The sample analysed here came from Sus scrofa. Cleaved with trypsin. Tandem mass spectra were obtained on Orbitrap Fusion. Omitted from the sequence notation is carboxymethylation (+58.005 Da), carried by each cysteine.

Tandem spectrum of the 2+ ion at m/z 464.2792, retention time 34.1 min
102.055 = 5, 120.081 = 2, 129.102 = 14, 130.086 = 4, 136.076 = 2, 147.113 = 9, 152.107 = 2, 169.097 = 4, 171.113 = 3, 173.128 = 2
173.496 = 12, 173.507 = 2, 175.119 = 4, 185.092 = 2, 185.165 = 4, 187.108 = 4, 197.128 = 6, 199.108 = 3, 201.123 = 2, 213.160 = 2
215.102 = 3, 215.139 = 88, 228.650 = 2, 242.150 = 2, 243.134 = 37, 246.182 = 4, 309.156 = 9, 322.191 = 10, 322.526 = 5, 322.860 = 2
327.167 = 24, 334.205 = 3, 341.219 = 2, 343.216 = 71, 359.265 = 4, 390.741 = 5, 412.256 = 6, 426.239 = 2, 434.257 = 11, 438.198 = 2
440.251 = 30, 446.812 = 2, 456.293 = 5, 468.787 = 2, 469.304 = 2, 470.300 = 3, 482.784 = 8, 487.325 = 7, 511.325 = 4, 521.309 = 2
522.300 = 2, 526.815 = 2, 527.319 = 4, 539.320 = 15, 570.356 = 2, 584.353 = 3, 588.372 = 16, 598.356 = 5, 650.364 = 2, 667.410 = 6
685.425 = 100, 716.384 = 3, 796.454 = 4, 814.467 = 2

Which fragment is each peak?
147.113 -> y1, 246.182 -> y2, 359.265 -> y3, 487.325 -> y4, 588.372 -> y5, 685.425 -> y6, 343.216 -> y6++, 814.467 -> y7, 243.134 -> b2, 129.102 -> y1-H2O, 130.086 -> y1-NH3, 470.300 -> y4-NH3, 570.356 -> y5-H2O, 667.410 -> y6-H2O, 796.454 -> y7-H2O, 215.139 -> a2, 171.113 -> PT-CO internal, 185.165 -> IV-CO internal, 199.108 -> PT internal, 213.160 -> IV internal, 242.150 -> QI internal, 309.156 -> PTQ-H2O internal, 327.167 -> PTQ internal, 341.219 -> QIV internal, 440.251 -> PTQI internal, 539.320 -> PTQIV internal, 102.055 -> immonium E

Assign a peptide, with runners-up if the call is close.
LEPTQIVK - 0.99

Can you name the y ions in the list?
y1, y2, y3, y4, y5, y6 and y7.

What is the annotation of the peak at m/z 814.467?
Assignment for m/z 814.467: y7, i.e. the last 7 residues (EPTQIVK), charge 1+.